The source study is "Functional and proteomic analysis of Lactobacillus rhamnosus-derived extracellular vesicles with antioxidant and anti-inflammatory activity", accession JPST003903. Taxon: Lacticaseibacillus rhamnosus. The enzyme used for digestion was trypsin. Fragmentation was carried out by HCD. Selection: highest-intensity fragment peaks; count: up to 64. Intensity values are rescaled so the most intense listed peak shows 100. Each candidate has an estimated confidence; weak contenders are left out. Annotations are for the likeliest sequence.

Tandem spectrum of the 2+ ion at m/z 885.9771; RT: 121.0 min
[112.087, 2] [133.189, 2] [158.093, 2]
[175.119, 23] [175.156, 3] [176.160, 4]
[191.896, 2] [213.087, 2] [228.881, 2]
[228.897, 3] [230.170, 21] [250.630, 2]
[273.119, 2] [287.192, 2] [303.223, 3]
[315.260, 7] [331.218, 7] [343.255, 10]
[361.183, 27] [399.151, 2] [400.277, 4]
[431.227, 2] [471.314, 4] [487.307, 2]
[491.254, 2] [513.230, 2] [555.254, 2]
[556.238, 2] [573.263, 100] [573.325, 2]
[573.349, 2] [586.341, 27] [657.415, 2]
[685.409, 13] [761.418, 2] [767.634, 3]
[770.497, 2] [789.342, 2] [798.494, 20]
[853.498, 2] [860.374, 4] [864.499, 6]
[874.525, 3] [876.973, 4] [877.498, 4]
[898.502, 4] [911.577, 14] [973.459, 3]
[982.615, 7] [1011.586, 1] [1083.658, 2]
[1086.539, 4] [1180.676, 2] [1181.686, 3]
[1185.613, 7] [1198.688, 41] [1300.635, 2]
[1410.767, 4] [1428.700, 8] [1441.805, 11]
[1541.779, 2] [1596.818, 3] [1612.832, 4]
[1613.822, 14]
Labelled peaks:
- 175.119: y1
- 361.183: y3
- 573.263: y5
- 789.342: y7
- 860.374: y8
- 973.459: y9
- 1086.539: y10
- 1185.613: y11
- 1300.635: y12
- 1428.700: y14
- 343.255: b1
- 400.277: b2
- 471.314: b3
- 586.341: b4
- 685.409: b5
- 798.494: b6
- 911.577: b7
- 982.615: b8
- 1083.658: b9
- 1198.688: b10
- 1410.767: b12
- 158.093: y1-NH3
- 273.119: y2-NH3
- 555.254: y5-H2O
- 556.238: y5-NH3
- 1180.676: b10-H2O
- 315.260: a1
- 657.415: a5
- 770.497: a6
- 876.973: prec-H2O^2
- 213.087: internal DP
- 399.151: internal DPDA
- 112.087: imm. R-NH3
- 230.170: intact tag
Putative peptide: [+229.1629]-IGADVLIATDPDADR - confident, 99%
Modifications: a TMT 6/10/11-plex tag on the N-terminus
Monoisotopic mass: 1769.9362 Da
Mass error: +1.9 ppm
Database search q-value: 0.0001
Another precursor seems to contribute: [+229.1629]-TPYGIIPVETVTPR (2+, m/z 886.51): b6 874.525, y8 898.502, y9 1011.586, y11 1181.686, y13 1441.805